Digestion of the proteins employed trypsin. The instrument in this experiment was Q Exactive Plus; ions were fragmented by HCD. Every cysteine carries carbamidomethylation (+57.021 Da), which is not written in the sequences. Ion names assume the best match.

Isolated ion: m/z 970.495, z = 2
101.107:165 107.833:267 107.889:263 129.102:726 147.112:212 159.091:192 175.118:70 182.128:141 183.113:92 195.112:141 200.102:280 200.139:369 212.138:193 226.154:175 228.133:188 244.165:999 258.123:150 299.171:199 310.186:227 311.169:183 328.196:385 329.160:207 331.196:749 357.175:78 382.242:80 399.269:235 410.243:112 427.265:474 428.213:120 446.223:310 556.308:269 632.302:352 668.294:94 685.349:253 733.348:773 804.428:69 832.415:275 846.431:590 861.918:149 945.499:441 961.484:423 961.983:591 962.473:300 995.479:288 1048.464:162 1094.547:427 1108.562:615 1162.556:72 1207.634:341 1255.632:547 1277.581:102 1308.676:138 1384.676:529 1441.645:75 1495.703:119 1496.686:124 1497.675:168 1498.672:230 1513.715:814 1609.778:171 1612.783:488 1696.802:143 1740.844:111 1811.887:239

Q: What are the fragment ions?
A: 147.112 is y1+ +K; 244.165 is y2+ +P; 331.196 is y3+ +S; 446.223 is y4+ +D; 632.302 is y5+ +W; 733.348 is y6+ +T; 846.431 is y7+ +I; 945.499 is y8+ +V; 1108.562 is y9+ +Y; 1255.632 is y10+ +F; 1384.676 is y11+ +E; 1513.715 is y12+ +E; 1612.783 is y13+ +V; 1740.844 is y14+ +Q; 1811.887 is y15+ +A; 200.139 is b2+ +KA; 328.196 is b3+ +Q; 427.265 is b4+ +V; 556.308 is b5+ +E; 685.349 is b6+ +E; 832.415 is b7+ +F; 995.479 is b8+ +Y; 1094.547 is b9+ +V; 1207.634 is b10+ +I; 1308.676 is b11+ +T; 1609.778 is b13+ +WD; 1696.802 is b14+ +S; 129.102 is y1-H2O+; 226.154 is y2-H2O+; 428.213 is y4-H2O+; 1495.703 is y12-H2O+; 1496.686 is y12-NH3+; 861.918 is y14-H2O++; 182.128 is b2-H2O+; 183.113 is b2-NH3+; 310.186 is b3-H2O+; 311.169 is b3-NH3+; 101.107 is a1+; 399.269 is a4+; 961.484 is prec-H2O++; 961.983 is prec-NH3++; 200.102 is internal AQ; 228.133 is internal QV; 299.171 is internal AQV; 357.175 is internal QVE; 159.091 is imm. W

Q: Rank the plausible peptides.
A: KAQVEEFYVITWDSPK
Match confidence: 99%

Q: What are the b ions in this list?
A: b2, b3, b4, b5, b6, b7, b8, b9, b10, b11, b13 and b14.

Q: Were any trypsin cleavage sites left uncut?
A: Total missed: 1 (after K1).

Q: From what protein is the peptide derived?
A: Photosystem I reaction center subunit II, chloroplastic (AXG93_3017s1420, A0A176WIF1), residues 98 to 113 (shared; other genes: 1).